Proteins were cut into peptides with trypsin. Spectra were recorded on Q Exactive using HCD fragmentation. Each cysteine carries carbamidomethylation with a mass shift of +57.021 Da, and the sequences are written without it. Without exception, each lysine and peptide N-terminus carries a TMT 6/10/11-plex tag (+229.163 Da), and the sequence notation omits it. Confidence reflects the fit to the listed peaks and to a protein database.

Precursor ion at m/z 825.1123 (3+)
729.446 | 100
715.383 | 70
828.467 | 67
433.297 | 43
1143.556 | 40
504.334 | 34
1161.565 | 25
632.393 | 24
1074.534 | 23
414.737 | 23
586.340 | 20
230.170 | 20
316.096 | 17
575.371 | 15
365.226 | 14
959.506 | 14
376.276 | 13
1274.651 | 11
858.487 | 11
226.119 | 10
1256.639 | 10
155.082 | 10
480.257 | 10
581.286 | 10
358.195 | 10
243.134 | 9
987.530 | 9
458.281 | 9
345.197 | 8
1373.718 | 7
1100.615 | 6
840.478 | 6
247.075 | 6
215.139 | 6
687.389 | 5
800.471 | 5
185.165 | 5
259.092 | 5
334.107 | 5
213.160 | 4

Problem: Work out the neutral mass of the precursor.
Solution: Mass (neutral) 2472.315 Da, computed as (m/z − 1.00728) × 3.

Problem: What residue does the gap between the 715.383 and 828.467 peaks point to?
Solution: They sit 113.084 apart, and that matches leucine or isoleucine (L/I) (residue mass 113.084).

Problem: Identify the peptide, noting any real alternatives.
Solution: DLQEIMDSLVLEEPGAAGK
Estimated confidence: very high
Next best: none close

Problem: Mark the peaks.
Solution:
376.276 y1
433.297 y2
504.334 y3
575.371 y4
632.393 y5
729.446 y6
365.226 y6(2+)
858.487 y7
987.530 y8
1100.615 y9
345.197 b1
458.281 b2
586.340 b3
715.383 b4
828.467 b5
959.506 b6
1074.534 b7
1161.565 b8
1274.651 b9
1373.718 b10
840.478 y7-H2O
1143.556 b8-H2O
1256.639 b9-H2O
687.389 a4
800.471 a5
155.082 int PG
185.165 int LV-CO
213.160 int LV
215.139 int EI-CO
226.119 int PGA
243.134 int EI
247.075 int MD
259.092 int EE
316.096 int MDS-H2O
334.107 int MDS
230.170 tag ion

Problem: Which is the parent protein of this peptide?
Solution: Pleckstrin homology-like domain family B member 1 (PHLDB1, Q86UU1), residues 196 to 214.

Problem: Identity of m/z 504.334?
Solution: m/z 504.334, ion y3, the last 3 residues (AGK), charge 1+.

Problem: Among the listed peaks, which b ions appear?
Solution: b1, b2, b3, b4, b5, b6, b7, b8, b9 and b10.

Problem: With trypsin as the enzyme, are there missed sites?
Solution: There are none.